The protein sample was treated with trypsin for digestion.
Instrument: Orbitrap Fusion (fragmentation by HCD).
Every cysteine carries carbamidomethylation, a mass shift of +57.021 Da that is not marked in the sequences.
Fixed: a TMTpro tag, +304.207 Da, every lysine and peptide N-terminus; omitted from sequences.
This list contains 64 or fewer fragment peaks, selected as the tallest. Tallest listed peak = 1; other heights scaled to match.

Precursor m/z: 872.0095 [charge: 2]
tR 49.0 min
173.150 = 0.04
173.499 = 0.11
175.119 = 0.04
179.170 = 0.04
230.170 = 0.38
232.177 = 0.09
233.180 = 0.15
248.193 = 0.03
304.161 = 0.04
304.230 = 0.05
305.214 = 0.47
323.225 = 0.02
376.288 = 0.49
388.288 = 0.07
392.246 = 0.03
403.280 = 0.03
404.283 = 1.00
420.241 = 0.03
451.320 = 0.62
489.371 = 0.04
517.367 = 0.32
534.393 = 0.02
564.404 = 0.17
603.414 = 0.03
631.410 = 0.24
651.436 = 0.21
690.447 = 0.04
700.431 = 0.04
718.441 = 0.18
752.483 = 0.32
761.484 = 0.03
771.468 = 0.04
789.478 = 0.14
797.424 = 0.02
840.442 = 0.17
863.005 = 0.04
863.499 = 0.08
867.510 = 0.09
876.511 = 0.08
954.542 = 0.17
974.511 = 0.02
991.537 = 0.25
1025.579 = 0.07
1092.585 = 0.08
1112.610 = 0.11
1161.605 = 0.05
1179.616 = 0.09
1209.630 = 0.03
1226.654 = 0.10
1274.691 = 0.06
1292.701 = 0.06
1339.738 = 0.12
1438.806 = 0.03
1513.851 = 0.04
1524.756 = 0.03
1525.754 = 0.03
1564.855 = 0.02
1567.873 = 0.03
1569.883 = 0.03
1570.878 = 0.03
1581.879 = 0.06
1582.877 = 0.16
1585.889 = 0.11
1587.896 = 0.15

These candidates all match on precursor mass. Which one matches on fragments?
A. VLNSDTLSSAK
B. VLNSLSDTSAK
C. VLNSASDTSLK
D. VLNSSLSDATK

Answer: C (VLNSASDTSLK).

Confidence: 0.99
Assigned peaks:
305.21  intact tag
376.29  a(1)
404.28  b(1)
451.32  y(1)
489.37  a(2)
517.37  b(2)
564.40  y(2)
603.41  a(3)
631.41  b(3)
651.44  y(3)
690.45  a(4)
700.43  b(4)-H2O
718.44  b(4)
752.48  y(4)
761.48  a(5)
771.47  b(5)-H2O
789.48  b(5)
863.01  parent-H2O^2
863.50  parent-NH3^2
867.51  y(5)
876.51  b(6)
954.54  y(6)
974.51  b(7)-NH3
991.54  b(7)
1025.58  y(7)
1092.59  b(8)
1112.61  y(8)
1161.61  b(9)-H2O
1179.62  b(9)
1209.63  y(9)-NH3
1226.65  y(9)
1274.69  b(10)-H2O
1292.70  b(10)
1339.74  y(10)